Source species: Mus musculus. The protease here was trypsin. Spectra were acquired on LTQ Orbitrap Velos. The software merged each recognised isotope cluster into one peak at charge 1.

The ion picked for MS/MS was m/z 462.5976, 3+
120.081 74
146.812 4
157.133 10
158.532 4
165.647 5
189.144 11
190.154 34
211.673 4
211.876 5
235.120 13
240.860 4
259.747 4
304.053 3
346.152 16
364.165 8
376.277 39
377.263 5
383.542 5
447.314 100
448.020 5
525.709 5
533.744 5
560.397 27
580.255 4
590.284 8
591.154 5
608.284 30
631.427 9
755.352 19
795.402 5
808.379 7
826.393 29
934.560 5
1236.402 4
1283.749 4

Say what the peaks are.
y2+	447.314
F immonium	120.081
y1+	376.277
b5+	608.284
b7+	826.393
y3+	560.397
b6+	755.352
b3-H2O+	346.152
b2+	235.120
b3+	364.165
b7-H2O+	808.379

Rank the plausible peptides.
HPEPFFALAK[TMT6plex]
Estimated probability: 99%

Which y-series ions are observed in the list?
y1, y2 and y3.

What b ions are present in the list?
b2, b3, b5, b6 and b7.